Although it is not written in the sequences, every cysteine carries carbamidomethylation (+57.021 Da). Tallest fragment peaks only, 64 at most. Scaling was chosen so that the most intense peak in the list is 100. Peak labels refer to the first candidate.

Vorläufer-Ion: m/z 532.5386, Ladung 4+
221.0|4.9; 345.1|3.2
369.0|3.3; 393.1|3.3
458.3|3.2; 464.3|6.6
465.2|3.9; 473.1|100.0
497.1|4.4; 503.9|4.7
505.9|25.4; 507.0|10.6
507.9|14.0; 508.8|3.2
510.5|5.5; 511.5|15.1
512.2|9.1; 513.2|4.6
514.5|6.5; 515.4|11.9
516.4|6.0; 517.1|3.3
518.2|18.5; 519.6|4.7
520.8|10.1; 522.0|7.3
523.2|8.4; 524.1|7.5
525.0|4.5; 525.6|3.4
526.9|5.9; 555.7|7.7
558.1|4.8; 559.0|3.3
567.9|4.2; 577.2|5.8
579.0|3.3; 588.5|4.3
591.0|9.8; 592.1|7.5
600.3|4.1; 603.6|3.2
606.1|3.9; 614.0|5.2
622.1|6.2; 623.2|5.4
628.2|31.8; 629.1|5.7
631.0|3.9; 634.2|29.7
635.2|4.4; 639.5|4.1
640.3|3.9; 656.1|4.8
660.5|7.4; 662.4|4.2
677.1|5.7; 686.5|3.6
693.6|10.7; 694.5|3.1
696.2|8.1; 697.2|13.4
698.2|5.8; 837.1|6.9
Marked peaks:
393.1: y3
464.3: y4
693.6: y11++
634.2: y16+++
591.0: b10++
628.2: y16-H2O+++
515.4: a5
Candidate: VKEVSAQWDHLKELAAFR - almost certain
Monoisotopic mass: 2126.1273 Da
Precursor error: -0.9 ppm
Matched intensity: 19%
Cleavages seen: 5 of 17
Order taken from the database: V1-K2, E3-Q7, W8-H10, L11-L14, A16-R18

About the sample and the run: Enzyme: trypsin. Fragmentation: CID. Fragment m/z values are accurate only to about 0.5.